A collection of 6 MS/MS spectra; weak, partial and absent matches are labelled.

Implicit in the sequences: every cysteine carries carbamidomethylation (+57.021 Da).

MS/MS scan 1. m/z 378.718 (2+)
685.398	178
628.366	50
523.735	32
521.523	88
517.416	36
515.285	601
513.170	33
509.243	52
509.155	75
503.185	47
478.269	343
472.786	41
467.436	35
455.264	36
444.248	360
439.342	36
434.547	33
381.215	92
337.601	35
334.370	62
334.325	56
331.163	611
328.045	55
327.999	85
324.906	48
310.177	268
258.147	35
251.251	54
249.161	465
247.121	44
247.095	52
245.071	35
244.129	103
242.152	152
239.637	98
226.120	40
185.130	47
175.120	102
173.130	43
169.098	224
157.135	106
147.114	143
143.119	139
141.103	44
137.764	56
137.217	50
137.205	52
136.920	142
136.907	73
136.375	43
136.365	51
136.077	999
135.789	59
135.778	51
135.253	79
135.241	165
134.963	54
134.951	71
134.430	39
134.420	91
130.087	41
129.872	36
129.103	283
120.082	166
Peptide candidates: {"AGIALSD[Dehydrated]K": "85%", "AGIALS[Dehydrated]DK": "5%"}
The peaks do not settle the modification site.
Ion assignments under the best match: y3 at 331.163, y5 at 515.285, y4 at 444.248, y1-H2O at 129.103, y7 at 685.398, b3 at 242.152, y1 at 147.114, y2 at 244.129, y6 at 628.366, y1-NH3 at 130.087, y2-H2O at 226.120, y5++ at 258.147

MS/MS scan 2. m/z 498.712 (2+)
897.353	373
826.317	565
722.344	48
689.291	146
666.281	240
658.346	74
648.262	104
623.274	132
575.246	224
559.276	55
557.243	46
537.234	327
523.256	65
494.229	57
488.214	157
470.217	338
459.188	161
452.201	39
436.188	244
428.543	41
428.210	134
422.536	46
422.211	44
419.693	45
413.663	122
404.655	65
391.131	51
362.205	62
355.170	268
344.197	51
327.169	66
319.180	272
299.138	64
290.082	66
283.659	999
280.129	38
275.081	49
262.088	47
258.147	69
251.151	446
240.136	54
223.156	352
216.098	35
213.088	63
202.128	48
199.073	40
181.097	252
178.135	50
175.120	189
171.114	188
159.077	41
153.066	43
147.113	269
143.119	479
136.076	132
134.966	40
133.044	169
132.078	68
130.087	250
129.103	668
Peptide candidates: {"VACETCT[Formyl]K": "90%"}
Ion assignments: y1-H2O at 129.103, y6 at 826.317, a2 at 143.119, y7 at 897.353, y4 at 537.234, y1 at 147.113, y1-NH3 at 130.087, y3 at 436.188, y5 at 666.281, b2 at 171.114, imm. C(cam) at 133.044, y6++ at 413.663, y5-H2O at 648.262, y2-H2O at 258.147, y6-H2O++ at 404.655, internal CET at 391.131

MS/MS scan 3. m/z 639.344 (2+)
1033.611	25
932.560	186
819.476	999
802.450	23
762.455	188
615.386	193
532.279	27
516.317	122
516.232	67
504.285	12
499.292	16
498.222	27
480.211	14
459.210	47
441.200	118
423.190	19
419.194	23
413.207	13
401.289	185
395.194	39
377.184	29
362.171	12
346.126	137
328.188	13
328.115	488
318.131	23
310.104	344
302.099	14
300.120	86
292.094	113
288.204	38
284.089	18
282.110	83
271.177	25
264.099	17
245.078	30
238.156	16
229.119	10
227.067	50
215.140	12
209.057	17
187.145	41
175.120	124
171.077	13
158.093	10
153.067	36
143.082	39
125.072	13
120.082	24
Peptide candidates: {"[Formyl]-ESTLGFVDLLR": "60%", "ES[Formyl]TLGFVDLLR": "30%"}
The peaks do not settle the modification site.
Ion assignments under the best match: y7 at 819.476, b3-H2O at 328.115, y5 at 615.386, y6 at 762.455, y8 at 932.560, y3 at 401.289, b3 at 346.126, y1 at 175.120, y4 at 516.317, b4-H2O at 441.200, b5 at 516.232, b2-H2O at 227.067, b4 at 459.210, internal TL-CO at 187.145, y2 at 288.204, b2 at 245.078, b5-H2O at 498.222, y9 at 1033.611, y2-NH3 at 271.177, imm. F at 120.082, a3 at 318.131, y7-NH3 at 802.450, internal GFVD at 419.194, y4-NH3 at 499.292, internal VDL at 328.188, internal TL at 215.140, internal FVD at 362.171, internal DL at 229.119, y1-NH3 at 158.093

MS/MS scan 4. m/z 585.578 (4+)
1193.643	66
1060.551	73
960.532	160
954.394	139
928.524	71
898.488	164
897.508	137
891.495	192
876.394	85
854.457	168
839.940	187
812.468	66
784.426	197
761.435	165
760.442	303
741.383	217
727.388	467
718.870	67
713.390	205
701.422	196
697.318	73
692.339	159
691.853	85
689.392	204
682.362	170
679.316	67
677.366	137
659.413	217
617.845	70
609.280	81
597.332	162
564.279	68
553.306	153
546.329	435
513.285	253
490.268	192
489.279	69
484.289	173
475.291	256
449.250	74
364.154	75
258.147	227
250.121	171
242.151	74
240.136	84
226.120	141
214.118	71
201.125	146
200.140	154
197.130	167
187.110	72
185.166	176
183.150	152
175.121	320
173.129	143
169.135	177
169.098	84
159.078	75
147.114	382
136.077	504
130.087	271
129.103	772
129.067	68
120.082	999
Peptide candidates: {"KVQQITNFPHPYPQLASLQK isolated at M+2": "90%"}
Ion assignments: imm. F at 120.082, y1-H2O at 129.103, imm. Y at 136.077, b12++ at 727.388, y5 at 546.329, y1 at 147.114, y1-NH3 at 130.087, y4 at 475.291, y2-NH3 at 258.147, y6 at 659.413, b14++ at 839.940, b4 at 484.289, b10++ at 597.332, b12-NH3++ at 718.870, b7 at 812.468, b10 at 1193.643

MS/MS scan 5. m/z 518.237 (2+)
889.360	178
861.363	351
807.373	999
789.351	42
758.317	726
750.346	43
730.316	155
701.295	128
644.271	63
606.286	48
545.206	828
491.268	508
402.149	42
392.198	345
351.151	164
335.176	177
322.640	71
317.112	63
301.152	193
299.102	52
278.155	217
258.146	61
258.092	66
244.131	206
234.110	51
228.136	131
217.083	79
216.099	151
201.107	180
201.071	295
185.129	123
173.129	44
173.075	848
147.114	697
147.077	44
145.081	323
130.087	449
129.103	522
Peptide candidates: no peptide assigned

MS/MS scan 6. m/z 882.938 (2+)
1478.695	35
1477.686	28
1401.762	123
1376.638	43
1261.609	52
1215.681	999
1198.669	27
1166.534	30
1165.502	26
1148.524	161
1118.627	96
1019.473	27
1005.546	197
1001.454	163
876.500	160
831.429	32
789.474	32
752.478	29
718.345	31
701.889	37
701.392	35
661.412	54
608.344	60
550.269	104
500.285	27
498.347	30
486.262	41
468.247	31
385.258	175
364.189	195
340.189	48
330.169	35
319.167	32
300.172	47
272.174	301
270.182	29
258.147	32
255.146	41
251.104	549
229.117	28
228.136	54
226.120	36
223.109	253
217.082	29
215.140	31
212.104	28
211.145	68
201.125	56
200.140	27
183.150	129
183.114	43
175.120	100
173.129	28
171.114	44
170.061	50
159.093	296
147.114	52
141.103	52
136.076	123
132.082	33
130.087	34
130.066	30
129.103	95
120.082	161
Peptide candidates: {"LGVTDLFWDW[Dioxidation]DLPR": "75%", "LGVTDLFW[Dioxidation]DWDLPR": "15%"}
The peaks do not settle the modification site.
Ion assignments under the best match: y2 at 272.174, imm. W at 159.093, y3 at 385.258, y7-H2O at 1001.454, y8-H2O at 1148.524, imm. F at 120.082, y1 at 175.120, y9-H2O at 1261.609, b2 at 171.114, y10-H2O at 1376.638, b5 at 486.262, y2-NH3 at 255.146, internal TDL at 330.169, y11-H2O M+1 at 1478.695, internal GVT at 258.147, b5-H2O at 468.247, y8 at 1166.534, b3 at 270.182, y11-H2O at 1477.686, y4 at 500.285, y7 at 1019.473

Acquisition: The material is from Arabidopsis thaliana. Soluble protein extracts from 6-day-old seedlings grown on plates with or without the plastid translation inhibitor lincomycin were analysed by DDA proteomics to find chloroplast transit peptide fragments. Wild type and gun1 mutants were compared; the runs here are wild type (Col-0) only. Digest: trypsin. Analysis was carried out on Q Exactive.